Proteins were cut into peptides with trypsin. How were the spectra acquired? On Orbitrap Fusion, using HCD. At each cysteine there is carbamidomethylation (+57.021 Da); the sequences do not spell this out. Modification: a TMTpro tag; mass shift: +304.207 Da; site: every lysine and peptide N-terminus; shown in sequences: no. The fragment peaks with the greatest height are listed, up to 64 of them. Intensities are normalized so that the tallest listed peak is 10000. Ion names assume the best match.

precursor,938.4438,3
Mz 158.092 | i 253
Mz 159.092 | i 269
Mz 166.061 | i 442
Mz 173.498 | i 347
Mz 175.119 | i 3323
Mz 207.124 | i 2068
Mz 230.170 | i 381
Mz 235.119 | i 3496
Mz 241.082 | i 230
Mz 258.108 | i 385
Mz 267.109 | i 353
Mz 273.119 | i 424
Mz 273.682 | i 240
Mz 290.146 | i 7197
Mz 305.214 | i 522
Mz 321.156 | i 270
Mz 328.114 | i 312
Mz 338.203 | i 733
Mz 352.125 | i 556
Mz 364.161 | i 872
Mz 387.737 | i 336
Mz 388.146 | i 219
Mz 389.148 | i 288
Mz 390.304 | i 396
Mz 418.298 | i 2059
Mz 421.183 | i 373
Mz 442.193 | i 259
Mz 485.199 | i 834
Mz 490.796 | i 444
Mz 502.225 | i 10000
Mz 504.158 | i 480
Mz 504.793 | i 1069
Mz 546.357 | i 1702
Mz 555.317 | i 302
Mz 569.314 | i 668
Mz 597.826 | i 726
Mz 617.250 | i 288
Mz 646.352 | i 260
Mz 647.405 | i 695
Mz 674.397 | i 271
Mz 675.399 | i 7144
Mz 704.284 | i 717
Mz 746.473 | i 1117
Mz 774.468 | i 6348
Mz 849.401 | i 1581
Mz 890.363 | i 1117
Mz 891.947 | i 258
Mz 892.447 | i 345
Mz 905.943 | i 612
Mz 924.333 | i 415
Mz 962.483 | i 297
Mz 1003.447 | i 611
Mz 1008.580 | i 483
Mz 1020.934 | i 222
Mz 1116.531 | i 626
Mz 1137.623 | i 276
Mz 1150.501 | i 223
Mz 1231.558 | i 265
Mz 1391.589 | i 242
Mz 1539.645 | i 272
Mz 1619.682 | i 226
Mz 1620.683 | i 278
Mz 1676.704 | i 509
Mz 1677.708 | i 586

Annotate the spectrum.
y1-17 158.092, immonium W 159.092, y1 175.119, int PH-28 207.124, int PH 235.119, int QE 258.108, int HE 267.109, y2-17 273.119, y2 290.146, tag ion 305.214, int DPD 328.114, int PHE 364.161, y3-17 388.146, int CDL 389.148, a1 390.304, b1 418.298, int PHEG 421.183, y4-17 485.199, y4 502.225, int PMCD 504.158, b6^2+ 504.793, b2 546.357, b7^2+ 569.314, b8^2+ 597.826, y5 617.250, b9^2+ 646.352, a3 647.405, b3 675.399, y6 704.284, a4 746.473, b4 774.468, b12^2+ 849.401, y7 890.363, b13^2+ 905.943, b14^2+ 962.483, y8 1003.447, b6 1008.580, y9 1116.531, b7 1137.623, y10 1231.558, y11 1391.589, y13 1619.682, y13 isotope 1620.683, y14 1676.704, y14 isotope 1677.708

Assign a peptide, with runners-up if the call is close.
LQEVPHEGPMCDLLWSDPDDR - confident, 99%

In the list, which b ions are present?
b1, b2, b3, b4, b6, b7, b8, b9, b12, b13 and b14.